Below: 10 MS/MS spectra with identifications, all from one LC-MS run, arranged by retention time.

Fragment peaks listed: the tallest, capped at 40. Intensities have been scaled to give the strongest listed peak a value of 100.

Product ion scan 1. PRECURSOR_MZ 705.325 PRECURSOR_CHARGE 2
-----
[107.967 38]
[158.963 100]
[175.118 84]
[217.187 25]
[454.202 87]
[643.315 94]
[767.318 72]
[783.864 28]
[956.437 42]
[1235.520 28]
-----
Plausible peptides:
- (-17.03)-QRGEPSEPQQDR	90%
Elemental formula: C56H88N20O23 | Source protein: Clathrin coat assembly protein AP180B (YAP1802, P53309) | Residues: 270-281
Assignments:
-----
[107.967 38] (?)
[158.963 100] (?)
[175.118 84] (y1)
[217.187 25] (?)
[454.202 87] (b4)
[643.315 94] (y5)
[767.318 72] (?)
[783.864 28] (?)
[956.437 42] (y8)
[1235.520 28] (b11)
-----

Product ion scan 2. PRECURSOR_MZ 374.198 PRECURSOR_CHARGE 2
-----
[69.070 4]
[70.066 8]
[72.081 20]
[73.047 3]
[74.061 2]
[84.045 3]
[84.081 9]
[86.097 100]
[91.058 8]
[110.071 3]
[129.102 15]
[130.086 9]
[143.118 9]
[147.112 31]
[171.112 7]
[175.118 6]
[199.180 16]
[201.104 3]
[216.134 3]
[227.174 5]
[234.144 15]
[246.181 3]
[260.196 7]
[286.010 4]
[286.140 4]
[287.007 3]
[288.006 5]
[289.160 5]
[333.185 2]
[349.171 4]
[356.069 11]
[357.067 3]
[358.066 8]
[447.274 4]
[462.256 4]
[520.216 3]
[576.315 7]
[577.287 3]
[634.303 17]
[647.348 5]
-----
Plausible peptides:
- IGDIDSK	99%
Elemental formula: C31H54N8O13 | Source protein: Ribosome biogenesis protein MAK21 (MAK21, Q12176) | Residues: 420-426
Assignments:
-----
[69.070 4] (?)
[70.066 8] (?)
[72.081 20] (?)
[73.047 3] (?)
[74.061 2] (?)
[84.045 3] (?)
[84.081 9] (imm(K-NH3))
[86.097 100] (imm(L/I))
[91.058 8] (?)
[110.071 3] (?)
[129.102 15] (y1-H2O)
[130.086 9] (y1-NH3)
[143.118 9] (a2)
[147.112 31] (y1)
[171.112 7] (b2)
[175.118 6] (?)
[199.180 16] (?)
[201.104 3] (?)
[216.134 3] (y2-H2O)
[227.174 5] (?)
[234.144 15] (y2)
[246.181 3] (?)
[260.196 7] (?)
[286.010 4] (?)
[286.140 4] (b3)
[287.007 3] (?)
[288.006 5] (?)
[289.160 5] (?)
[333.185 2] (?)
[349.171 4] (y3)
[356.069 11] (?)
[357.067 3] (?)
[358.066 8] (?)
[447.274 4] (?)
[462.256 4] (y4)
[520.216 3] (?)
[576.315 7] (?)
[577.287 3] (y5)
[634.303 17] (y6)
[647.348 5] (?)
-----

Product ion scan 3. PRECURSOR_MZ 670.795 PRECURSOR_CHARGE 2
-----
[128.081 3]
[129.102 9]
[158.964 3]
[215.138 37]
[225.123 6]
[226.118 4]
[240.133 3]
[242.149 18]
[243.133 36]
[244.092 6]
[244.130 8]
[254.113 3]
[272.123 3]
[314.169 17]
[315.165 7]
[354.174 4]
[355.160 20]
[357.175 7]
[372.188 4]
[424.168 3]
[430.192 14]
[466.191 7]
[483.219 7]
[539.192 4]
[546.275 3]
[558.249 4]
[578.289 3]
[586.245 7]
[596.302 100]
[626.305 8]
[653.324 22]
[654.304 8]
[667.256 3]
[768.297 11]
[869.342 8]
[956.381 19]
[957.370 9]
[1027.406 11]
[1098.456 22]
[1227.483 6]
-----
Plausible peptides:
- IEAASTTQDQC(+45.99)K	99%
Elemental formula: C52H89N15O22S2 | Source protein: DNA-directed RNA polymerases I, II, and III subunit RPABC3 (RPB8, P20436) | Residues: 26-37
Assignments:
-----
[128.081 3] (?)
[129.102 9] (y1-H2O)
[158.964 3] (?)
[215.138 37] (a2)
[225.123 6] (b2-H2O)
[226.118 4] (?)
[240.133 3] (?)
[242.149 18] (?)
[243.133 36] (b2)
[244.092 6] (?)
[244.130 8] (?)
[254.113 3] (int. EAA-H2O)
[272.123 3] (int. EAA)
[314.169 17] (b3)
[315.165 7] (?)
[354.174 4] (?)
[355.160 20] (?)
[357.175 7] (?)
[372.188 4] (?)
[424.168 3] (y3)
[430.192 14] (?)
[466.191 7] (?)
[483.219 7] (?)
[539.192 4] (y4)
[546.275 3] (?)
[558.249 4] (?)
[578.289 3] (?)
[586.245 7] (?)
[596.302 100] (?)
[626.305 8] (?)
[653.324 22] (?)
[654.304 8] (?)
[667.256 3] (y5)
[768.297 11] (y6)
[869.342 8] (y7)
[956.381 19] (y8)
[957.370 9] (?)
[1027.406 11] (y9)
[1098.456 22] (y10)
[1227.483 6] (y11)
-----

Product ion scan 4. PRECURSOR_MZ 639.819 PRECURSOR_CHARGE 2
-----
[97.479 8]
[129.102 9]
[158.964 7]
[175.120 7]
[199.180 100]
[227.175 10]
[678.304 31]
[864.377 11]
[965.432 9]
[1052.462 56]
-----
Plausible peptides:
- LISTWDQNSSK	90%
Elemental formula: C55H87N15O20 | Source protein: Myosin-1 (MYO1, P08964) | Residues: 558-568
Assignments:
-----
[97.479 8] (?)
[129.102 9] (y1-H2O)
[158.964 7] (?)
[175.120 7] (?)
[199.180 100] (a2)
[227.175 10] (b2)
[678.304 31] (y6)
[864.377 11] (y7)
[965.432 9] (y8)
[1052.462 56] (y9)
-----

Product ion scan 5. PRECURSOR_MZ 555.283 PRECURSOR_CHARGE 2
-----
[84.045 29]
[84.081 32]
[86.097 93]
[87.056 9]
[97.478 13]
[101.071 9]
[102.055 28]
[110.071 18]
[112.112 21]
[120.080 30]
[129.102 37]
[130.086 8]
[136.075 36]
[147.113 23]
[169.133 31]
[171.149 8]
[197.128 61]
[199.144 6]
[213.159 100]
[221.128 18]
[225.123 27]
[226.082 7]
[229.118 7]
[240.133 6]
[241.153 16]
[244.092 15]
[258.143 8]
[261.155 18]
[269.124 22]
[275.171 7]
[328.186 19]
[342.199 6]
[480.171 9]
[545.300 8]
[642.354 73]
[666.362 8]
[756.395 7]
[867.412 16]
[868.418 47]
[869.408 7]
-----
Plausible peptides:
- (-17.03)-QLENPGNINK	99%
Elemental formula: C47H76N14O17 | Source protein: General transcriptional corepressor CYC8 (CYC8, P14922) | Residues: 411-420
Assignments:
-----
[84.045 29] (a1)
[84.081 32] (imm(K-NH3))
[86.097 93] (imm(L/I))
[87.056 9] (imm(N))
[97.478 13] (?)
[101.071 9] (imm(Q))
[102.055 28] (imm(E))
[110.071 18] (?)
[112.112 21] (?)
[120.080 30] (?)
[129.102 37] (y1-H2O)
[130.086 8] (y1-NH3)
[136.075 36] (?)
[147.113 23] (y1)
[169.133 31] (?)
[171.149 8] (?)
[197.128 61] (a2)
[199.144 6] (?)
[213.159 100] (?)
[221.128 18] (?)
[225.123 27] (b2)
[226.082 7] (int. EN-H2O)
[229.118 7] (?)
[240.133 6] (?)
[241.153 16] (?)
[244.092 15] (int. EN)
[258.143 8] (?)
[261.155 18] (y2)
[269.124 22] (int. NPG)
[275.171 7] (?)
[328.186 19] (?)
[342.199 6] (?)
[480.171 9] (?)
[545.300 8] (y5)
[642.354 73] (y6)
[666.362 8] (?)
[756.395 7] (y7)
[867.412 16] (?)
[868.418 47] (y8-NH3)
[869.408 7] (?)
-----

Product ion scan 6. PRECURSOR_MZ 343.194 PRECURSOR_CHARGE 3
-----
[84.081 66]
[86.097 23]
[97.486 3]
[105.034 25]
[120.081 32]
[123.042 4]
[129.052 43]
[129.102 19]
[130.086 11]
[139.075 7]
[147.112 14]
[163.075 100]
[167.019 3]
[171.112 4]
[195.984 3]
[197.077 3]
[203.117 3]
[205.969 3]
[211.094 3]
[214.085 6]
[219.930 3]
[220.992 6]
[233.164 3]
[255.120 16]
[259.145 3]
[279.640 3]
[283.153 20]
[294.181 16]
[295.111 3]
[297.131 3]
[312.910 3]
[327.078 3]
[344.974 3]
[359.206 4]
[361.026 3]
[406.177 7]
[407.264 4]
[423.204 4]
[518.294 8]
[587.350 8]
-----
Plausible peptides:
- KFM(+15.99)PTLFK	98%
Elemental formula: C50H78N10O11S | Source protein: V-type proton ATPase subunit H (VMA13, P41807) | Residues: 209-216
Assignments:
-----
[84.081 66] (imm(K-NH3))
[86.097 23] (imm(L/I))
[97.486 3] (?)
[105.034 25] (?)
[120.081 32] (imm(F))
[123.042 4] (?)
[129.052 43] (?)
[129.102 19] (y1-H2O)
[130.086 11] (y1-NH3)
[139.075 7] (?)
[147.112 14] (y1)
[163.075 100] (?)
[167.019 3] (?)
[171.112 4] (?)
[195.984 3] (?)
[197.077 3] (?)
[203.117 3] (?)
[205.969 3] (?)
[211.094 3] (?)
[214.085 6] (?)
[219.930 3] (?)
[220.992 6] (?)
[233.164 3] (?)
[255.120 16] (?)
[259.145 3] (b2-NH3)
[279.640 3] (?)
[283.153 20] (?)
[294.181 16] (y2)
[295.111 3] (?)
[297.131 3] (?)
[312.910 3] (?)
[327.078 3] (?)
[344.974 3] (?)
[359.206 4] (b3-CH4SO)
[361.026 3] (?)
[406.177 7] (b3-NH3)
[407.264 4] (y3)
[423.204 4] (b3)
[518.294 8] (?)
[587.350 8] (y5-H2O)
-----

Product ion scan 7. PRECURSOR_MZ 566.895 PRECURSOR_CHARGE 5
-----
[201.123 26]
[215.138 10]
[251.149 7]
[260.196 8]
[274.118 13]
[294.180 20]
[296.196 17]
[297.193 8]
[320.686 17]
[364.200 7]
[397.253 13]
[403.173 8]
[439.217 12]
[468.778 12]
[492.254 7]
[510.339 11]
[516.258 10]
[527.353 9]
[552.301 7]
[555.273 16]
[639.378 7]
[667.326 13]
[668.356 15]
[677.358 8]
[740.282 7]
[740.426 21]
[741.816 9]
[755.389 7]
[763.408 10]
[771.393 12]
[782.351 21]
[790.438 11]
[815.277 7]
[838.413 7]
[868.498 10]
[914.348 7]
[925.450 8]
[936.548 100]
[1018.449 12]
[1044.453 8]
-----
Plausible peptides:
- VTIPAKEEISSSDDDAHVPVTEIHLK	90%
Elemental formula: C123H200N32O44 | Source protein: CTP-dependent diacylglycerol kinase 1 (DGK1, Q12382) | Residues: 35-60
Assignments:
-----
[201.123 26] (b2)
[215.138 10] (int. TI)
[251.149 7] (int. IH)
[260.196 8] (y2)
[274.118 13] (?)
[294.180 20] (?)
[296.196 17] (b3-H2O)
[297.193 8] (int. PAK)
[320.686 17] (?)
[364.200 7] (?)
[397.253 13] (y3)
[403.173 8] (?)
[439.217 12] (?)
[468.778 12] (y8 2+)
[492.254 7] (?)
[510.339 11] (y4)
[516.258 10] (?)
[527.353 9] (?)
[552.301 7] (?)
[555.273 16] (int. PAKEE)
[639.378 7] (y5)
[667.326 13] (?)
[668.356 15] (int. PAKEEI)
[677.358 8] (int. PVTEIH)
[740.282 7] (?)
[740.426 21] (y6)
[741.816 9] (?)
[755.389 7] (?)
[763.408 10] (?)
[771.393 12] (?)
[782.351 21] (?)
[790.438 11] (?)
[815.277 7] (?)
[838.413 7] (y15 2+)
[868.498 10] (?)
[914.348 7] (?)
[925.450 8] (y17 2+)
[936.548 100] (y8)
[1018.449 12] (?)
[1044.453 8] (?)
-----

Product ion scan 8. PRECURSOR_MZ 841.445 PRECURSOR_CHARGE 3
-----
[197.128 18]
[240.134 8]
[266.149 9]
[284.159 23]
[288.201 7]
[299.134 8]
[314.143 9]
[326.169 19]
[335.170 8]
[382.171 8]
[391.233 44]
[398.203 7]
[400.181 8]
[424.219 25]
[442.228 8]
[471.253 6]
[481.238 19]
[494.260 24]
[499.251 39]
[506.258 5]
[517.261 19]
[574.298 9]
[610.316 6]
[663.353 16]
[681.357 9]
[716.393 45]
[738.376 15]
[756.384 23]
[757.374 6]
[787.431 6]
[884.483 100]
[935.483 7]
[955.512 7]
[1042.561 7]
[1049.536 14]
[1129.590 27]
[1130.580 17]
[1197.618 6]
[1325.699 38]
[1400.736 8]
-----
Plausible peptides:
- TGGTTVPAAPVSSAPVSSAPAPLDPFK	90%
Elemental formula: C113H180N28O37 | Source protein: Actin cytoskeleton-regulatory complex protein SLA1 (SLA1, P32790) | Residues: 831-857
Assignments:
-----
[197.128 18] (int. VP)
[240.134 8] (int. PAA)
[266.149 9] (int. PAP)
[284.159 23] (int. PVS)
[288.201 7] (?)
[299.134 8] (b4-H2O)
[314.143 9] (?)
[326.169 19] (int. PLD)
[335.170 8] (?)
[382.171 8] (?)
[391.233 44] (y3)
[398.203 7] (?)
[400.181 8] (b5-H2O)
[424.219 25] (?)
[442.228 8] (int. PVSSA)
[471.253 6] (?)
[481.238 19] (?)
[494.260 24] (int. PAPLD)
[499.251 39] (b6-H2O)
[506.258 5] (y4)
[517.261 19] (b6)
[574.298 9] (?)
[610.316 6] (?)
[663.353 16] (y13 2+)
[681.357 9] (?)
[716.393 45] (y6)
[738.376 15] (b9-H2O)
[756.384 23] (b9)
[757.374 6] (?)
[787.431 6] (y7)
[884.483 100] (y8)
[935.483 7] (?)
[955.512 7] (y9)
[1042.561 7] (y10)
[1049.536 14] (?)
[1129.590 27] (y11)
[1130.580 17] (?)
[1197.618 6] (b14)
[1325.699 38] (y13)
[1400.736 8] (?)
-----

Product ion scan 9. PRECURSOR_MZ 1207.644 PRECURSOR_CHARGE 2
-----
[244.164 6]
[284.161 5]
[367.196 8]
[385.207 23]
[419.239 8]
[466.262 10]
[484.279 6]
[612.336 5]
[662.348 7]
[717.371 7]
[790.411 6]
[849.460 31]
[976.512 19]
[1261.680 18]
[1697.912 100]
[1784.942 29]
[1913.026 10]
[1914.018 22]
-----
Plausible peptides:
- SLTTVQSPPLESVVSVQGSVPFR	90%
Elemental formula: C107H176N28O35 | Source protein: Protein LDB19 (LDB19, Q12502) | Residues: 768-790
Assignments:
-----
[244.164 6] (?)
[284.161 5] (b3-H2O)
[367.196 8] (?)
[385.207 23] (b4-H2O)
[419.239 8] (y3)
[466.262 10] (?)
[484.279 6] (b5-H2O)
[612.336 5] (b6-H2O)
[662.348 7] (y6)
[717.371 7] (b7)
[790.411 6] (y7)
[849.460 31] (y16 2+)
[976.512 19] (y9)
[1261.680 18] (y12)
[1697.912 100] (y16)
[1784.942 29] (y17)
[1913.026 10] (y18)
[1914.018 22] (y18 isotope)
-----

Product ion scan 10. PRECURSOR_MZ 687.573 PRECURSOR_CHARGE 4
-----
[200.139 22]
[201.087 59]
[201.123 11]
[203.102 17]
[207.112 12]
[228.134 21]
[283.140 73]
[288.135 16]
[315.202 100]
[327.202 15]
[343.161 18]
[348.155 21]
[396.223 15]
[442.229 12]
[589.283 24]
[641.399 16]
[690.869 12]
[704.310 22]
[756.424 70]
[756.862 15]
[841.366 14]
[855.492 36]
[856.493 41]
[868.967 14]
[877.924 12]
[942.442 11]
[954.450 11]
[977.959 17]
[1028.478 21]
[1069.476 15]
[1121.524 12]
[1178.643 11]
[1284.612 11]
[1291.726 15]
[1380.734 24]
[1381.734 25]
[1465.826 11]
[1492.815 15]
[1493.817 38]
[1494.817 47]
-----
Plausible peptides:
- AEASFWTAEEIDLSKDIHDWNNR	99%
Elemental formula: C121H175N33O41 | Source protein: Ribonucleoside-diphosphate reductase small chain 1 (RNR2, P09938) | Residues: 103-125
Assignments:
-----
[200.139 22] (?)
[201.087 59] (b2)
[201.123 11] (?)
[203.102 17] (?)
[207.112 12] (?)
[228.134 21] (?)
[283.140 73] (?)
[288.135 16] (?)
[315.202 100] (?)
[327.202 15] (?)
[343.161 18] (?)
[348.155 21] (?)
[396.223 15] (?)
[442.229 12] (?)
[589.283 24] (y4)
[641.399 16] (?)
[690.869 12] (?)
[704.310 22] (y5)
[756.424 70] (?)
[756.862 15] (y12 2+)
[841.366 14] (y6)
[855.492 36] (?)
[856.493 41] (?)
[868.967 14] (?)
[877.924 12] (y14 2+)
[942.442 11] (y15 2+)
[954.450 11] (y7)
[977.959 17] (y16 2+)
[1028.478 21] (y17 2+)
[1069.476 15] (y8)
[1121.524 12] (y18 2+)
[1178.643 11] (?)
[1284.612 11] (y10)
[1291.726 15] (?)
[1380.734 24] (?)
[1381.734 25] (?)
[1465.826 11] (?)
[1492.815 15] (?)
[1493.817 38] (?)
[1494.817 47] (?)
-----

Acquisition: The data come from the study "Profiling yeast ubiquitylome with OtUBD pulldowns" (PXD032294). Species sampled: Saccharomyces cerevisiae. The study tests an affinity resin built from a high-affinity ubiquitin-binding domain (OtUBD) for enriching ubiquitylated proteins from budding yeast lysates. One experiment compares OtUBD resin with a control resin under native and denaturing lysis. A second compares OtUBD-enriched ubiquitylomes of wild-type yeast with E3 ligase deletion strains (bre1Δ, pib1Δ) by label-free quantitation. The sample: material: whole cell lysate, affinity pulldown eluate; medium: YPD; time: mid-exponential phase. Proteins were proteolysed with trypsin. Spectrometer: Q Exactive.